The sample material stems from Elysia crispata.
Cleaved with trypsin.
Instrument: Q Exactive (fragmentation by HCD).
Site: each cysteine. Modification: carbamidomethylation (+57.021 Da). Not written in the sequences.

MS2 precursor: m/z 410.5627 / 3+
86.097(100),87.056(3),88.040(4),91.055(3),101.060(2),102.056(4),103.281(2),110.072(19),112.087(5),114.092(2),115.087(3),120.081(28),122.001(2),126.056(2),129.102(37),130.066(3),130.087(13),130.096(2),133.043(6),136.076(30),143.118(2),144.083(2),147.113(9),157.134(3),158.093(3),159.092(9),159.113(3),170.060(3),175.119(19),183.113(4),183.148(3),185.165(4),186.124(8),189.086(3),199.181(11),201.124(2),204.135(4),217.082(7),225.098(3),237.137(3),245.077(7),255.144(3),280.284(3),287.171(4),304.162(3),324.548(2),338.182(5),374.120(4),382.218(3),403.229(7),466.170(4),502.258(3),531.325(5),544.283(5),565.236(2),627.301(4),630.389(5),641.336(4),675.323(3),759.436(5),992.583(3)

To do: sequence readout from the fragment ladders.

The precursor sits at m/z 410.5627 with charge 3+, so the neutral mass is 1228.666 Da.

y ions: C-terminus first, starting mass water plus a proton (19.018):
y1 175.119: +156.101 = R
y2 304.162: +129.043 = E
y3 403.229: +99.067 = V
y4 531.325: +128.096 = K
y5 630.389: +99.064 = V
y6 759.436: +129.047 = E
From the end of the y ladder to the whole peptide (MH+): 470.24 = an unresolved gap

What the steps support is [470.24]EVKVER; they leave the rest open.

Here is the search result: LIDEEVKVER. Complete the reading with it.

LIDE weighs 470.238, for the gap of 470.24.
The whole peptide comes to 1228.666 Da, against 1228.666 measured.

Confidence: 99%
Peak annotations:
* 86.097 = imm. L/I
* 88.040 = imm. D
* 102.056 = imm. E
* 112.087 = imm. R-NH3
* 158.093 = y1-NH3
* 175.119 = y1
* 199.181 = a2
* 304.162 = y2
* 374.120 = internal DEE
* 403.229 = y3
* 502.258 = y8(2+)
* 531.325 = y4
* 630.389 = y5
* 759.436 = y6